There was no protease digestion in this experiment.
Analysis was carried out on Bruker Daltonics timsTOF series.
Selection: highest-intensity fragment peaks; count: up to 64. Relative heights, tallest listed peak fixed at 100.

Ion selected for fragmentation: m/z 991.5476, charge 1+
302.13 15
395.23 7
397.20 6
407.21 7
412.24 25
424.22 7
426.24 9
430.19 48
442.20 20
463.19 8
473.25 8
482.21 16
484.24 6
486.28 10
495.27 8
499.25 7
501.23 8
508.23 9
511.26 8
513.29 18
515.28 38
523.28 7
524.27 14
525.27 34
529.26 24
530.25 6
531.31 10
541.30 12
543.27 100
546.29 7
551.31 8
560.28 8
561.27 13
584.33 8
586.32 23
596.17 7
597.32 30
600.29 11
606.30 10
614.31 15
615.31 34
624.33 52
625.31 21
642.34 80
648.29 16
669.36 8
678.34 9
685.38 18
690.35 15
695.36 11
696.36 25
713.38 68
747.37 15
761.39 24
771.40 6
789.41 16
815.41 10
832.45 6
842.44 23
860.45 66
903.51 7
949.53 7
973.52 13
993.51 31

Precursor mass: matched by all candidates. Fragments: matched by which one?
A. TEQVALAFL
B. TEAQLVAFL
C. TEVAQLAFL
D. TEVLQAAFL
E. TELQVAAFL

Candidate B: TEAQLVAFL.

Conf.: 0.99
Interpreted peaks:
- b5, 543.27
- b6, 642.34
- b7, 713.38
- b8, 860.45
- b6-18, 624.33
- b4, 430.19
- a5, 515.28
- b5-18, 525.27
- b7-17, 696.36
- b8-18, 842.44
- b6-17, 625.31
- a7, 685.38
- b3, 302.13
- parent-18, 973.52
- b7-18, 695.36
- a8, 832.45